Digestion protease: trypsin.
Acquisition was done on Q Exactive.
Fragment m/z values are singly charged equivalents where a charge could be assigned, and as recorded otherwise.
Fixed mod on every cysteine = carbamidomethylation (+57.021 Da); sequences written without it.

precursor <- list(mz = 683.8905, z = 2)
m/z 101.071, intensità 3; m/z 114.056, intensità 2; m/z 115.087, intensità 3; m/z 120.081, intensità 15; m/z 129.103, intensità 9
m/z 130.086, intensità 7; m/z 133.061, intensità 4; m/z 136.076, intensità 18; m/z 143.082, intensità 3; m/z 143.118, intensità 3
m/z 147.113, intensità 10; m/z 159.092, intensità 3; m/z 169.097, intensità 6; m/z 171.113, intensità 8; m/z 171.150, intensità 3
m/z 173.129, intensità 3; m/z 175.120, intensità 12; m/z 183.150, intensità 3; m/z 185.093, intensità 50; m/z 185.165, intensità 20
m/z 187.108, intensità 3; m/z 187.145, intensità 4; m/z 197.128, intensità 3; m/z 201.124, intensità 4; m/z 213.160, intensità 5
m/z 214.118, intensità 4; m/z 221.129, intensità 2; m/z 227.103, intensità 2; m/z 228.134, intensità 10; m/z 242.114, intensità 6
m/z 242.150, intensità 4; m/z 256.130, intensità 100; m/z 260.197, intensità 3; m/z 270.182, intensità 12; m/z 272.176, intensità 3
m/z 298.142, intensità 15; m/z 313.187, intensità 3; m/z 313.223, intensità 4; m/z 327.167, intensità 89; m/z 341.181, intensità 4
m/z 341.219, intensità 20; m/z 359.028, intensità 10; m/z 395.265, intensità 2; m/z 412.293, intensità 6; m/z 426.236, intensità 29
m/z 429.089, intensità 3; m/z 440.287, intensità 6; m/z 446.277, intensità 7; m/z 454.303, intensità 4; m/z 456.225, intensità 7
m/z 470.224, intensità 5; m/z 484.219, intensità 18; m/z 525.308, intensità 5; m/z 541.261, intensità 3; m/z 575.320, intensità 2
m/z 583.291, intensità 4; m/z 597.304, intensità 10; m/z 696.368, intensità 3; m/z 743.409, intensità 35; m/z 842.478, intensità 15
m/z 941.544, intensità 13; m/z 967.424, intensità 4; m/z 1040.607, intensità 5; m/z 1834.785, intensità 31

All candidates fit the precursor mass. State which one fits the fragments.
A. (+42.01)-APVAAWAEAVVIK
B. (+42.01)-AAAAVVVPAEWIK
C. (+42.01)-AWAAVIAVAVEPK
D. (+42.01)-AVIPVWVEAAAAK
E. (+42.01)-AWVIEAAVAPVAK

Answer: B

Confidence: 0.99
Fragment matches:
ion	m/z
y1	147.113
y2	260.197
y3	446.277
y4	575.320
y6	743.409
y7	842.478
y8	941.544
y9	1040.607
b1	114.056
b2	185.093
b3	256.130
b4	327.167
b5	426.236
b6	525.308
y1-H2O	129.103
y1-NH3	130.086
a3	228.134
AA-CO internal	115.087
AA internal	143.082
AV-CO internal	143.118
PA internal	169.097
AV internal	171.113
VP internal	197.128
AAA internal	214.118
AAV internal	242.150
AVV internal	270.182
PAE internal	298.142
AAAV internal	313.187
AAVV internal	341.219
VVVP internal	395.265
PAEW internal	484.219
PAEWI internal	597.304
W immonium	159.092